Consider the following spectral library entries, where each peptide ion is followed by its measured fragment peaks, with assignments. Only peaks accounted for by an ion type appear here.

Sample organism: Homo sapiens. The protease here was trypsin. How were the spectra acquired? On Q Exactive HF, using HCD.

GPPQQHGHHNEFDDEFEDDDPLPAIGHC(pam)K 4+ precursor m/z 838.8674
231.061 32 internal-DD
321.160 63 y2
398.711 304 y7^2+
458.219 47 y3
476.262 68 internal-PAIGH
515.240 131 y4
628.325 138 y5
645.310 33 b6
699.362 96 y6
741.312 56 b13^2+
796.413 999 y7
798.834 82 b14^2+
854.350 32 b15-18^2+
863.353 263 b15^2+
936.889 184 b16^2+
992.901 37 b17-17^2+
1001.410 115 b17^2+
1006.549 167 y9
1058.917 44 b18^2+
1059.423 68 b18^2+ iso1
1067.465 36 y18^2+
1164.956 118 b20-18^2+
1165.445 189 b20-17^2+
1173.958 493 b20^2+
1279.019 69 b22^2+
Confidence in the match: very high

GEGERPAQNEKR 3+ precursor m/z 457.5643
102.055 92 imm(E)
159.077 336 a2
175.119 165 y1
187.071 161 b2
303.213 104 y2
343.173 40 internal-GER
349.164 42 b7^2+
421.727 27 y7^2+
451.560 35 prec-18^3+
499.781 37 y8^2+
546.300 86 y4
564.300 47 y9^2+
583.805 29 y10-18^2+
584.297 175 y10-17^2+
592.810 999 y10^2+
648.326 38 y11-18^2+
842.453 46 y7
Confidence in the match: very high